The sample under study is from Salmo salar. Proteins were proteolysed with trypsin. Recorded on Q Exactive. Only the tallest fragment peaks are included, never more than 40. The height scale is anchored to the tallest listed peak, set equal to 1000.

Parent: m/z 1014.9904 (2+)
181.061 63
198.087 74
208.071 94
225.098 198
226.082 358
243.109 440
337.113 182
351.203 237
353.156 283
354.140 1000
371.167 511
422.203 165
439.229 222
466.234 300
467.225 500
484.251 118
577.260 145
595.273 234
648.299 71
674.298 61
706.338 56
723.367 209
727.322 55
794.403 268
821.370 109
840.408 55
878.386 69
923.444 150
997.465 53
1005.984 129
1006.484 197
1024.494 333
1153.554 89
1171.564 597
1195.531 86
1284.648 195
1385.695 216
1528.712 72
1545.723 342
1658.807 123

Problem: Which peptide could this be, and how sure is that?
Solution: QNQIC[+57.0215]TIFTEAKEDGFK
Est. probability: 99%

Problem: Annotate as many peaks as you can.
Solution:
mz,ion
225.098,b2-18
226.082,b2-17
243.109,b2
351.203,y3
353.156,b3-18
354.140,b3-17
371.167,b3
466.234,y4
467.225,b4-17
484.251,b4
577.260,y5-18
595.273,y5
706.338,y6-17
723.367,y6
727.322,b6-18
794.403,y7
840.408,b7-18
923.444,y8
1005.984,precursor-18^2
1006.484,precursor-17^2
1024.494,y9
1153.554,y10-18
1171.564,y10
1284.648,y11
1385.695,y12
1545.723,y13
1658.807,y14

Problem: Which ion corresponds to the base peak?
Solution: What appears at m/z 354.140 is b3-17, namely the first 3 residues (QNQ), charge 1+ after loss of ammonia.

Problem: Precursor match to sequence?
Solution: That is an error of +2.0 ppm, since the calculated m/z is 1014.9884.

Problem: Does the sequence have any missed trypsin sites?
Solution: 1 skipped, after K12.

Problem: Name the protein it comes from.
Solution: Albumin 1 (alb1, P21848), residues 22 to 38 (shared; other genes: 1).